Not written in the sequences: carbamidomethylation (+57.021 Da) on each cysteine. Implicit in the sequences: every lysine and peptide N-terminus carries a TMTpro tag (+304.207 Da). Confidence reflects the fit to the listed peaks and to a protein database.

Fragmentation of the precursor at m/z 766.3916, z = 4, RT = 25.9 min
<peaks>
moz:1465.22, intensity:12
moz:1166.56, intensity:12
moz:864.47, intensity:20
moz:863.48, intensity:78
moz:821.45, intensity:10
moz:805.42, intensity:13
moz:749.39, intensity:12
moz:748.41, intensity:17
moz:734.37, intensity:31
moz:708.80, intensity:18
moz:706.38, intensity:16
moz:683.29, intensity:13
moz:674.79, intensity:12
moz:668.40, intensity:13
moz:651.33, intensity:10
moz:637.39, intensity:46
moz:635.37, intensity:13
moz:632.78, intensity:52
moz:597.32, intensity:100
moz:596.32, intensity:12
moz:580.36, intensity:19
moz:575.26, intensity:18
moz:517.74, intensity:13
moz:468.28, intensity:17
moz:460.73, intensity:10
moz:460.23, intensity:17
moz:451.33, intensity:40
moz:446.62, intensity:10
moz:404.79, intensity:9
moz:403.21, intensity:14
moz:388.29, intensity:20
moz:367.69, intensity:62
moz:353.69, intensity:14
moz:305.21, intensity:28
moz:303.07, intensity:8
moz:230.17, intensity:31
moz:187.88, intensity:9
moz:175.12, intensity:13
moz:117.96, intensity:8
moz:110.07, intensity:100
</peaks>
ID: YEHANDDDTSLKSDPEGEK (99%)
Molecular formula: C112[13C]21H207N27[15N]6O48 | Calculated monoisotopic mass: 3061.5298 Da | Mass error: +2.4 ppm | Intensity explained: 75% | Bond coverage: 13 of 18 | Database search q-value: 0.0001 | Protein match: Pyridoxal-dependent decarboxylase domain-containing protein 1 (Pdxdc1, Q99K01) | Position in protein: 525-543 | Taxon: Mus musculus | Measured neutral mass: 3061.537 Da | Order not fixed by the main ion series: S10-D14, P15-E16
Labelled peaks: immonium H (110.07); tag ion (305.21); b3++ (367.69); b4++ (403.21); y1 (451.33); b5++ (460.23); b1 (468.28); b6++ (517.74); b7++ (575.26); y2 (580.36); b2 (597.32); b8++ (632.78); internal-KSD (635.37); y3 (637.39); b9-NH3++ (674.79); b9++ (683.29); a3 (706.38); b3 (734.37); y4-H2O (748.41); y4-NH3 (749.39); b4 (805.42); y5 (863.48)

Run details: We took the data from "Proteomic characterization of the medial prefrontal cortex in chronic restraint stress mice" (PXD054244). Species: Mus musculus. Recorded for this sample: material: medial prefrontal cortex. The peptides result from digestion with trypsin. The experiment used Orbitrap Fusion Lumos as its mass spectrometer.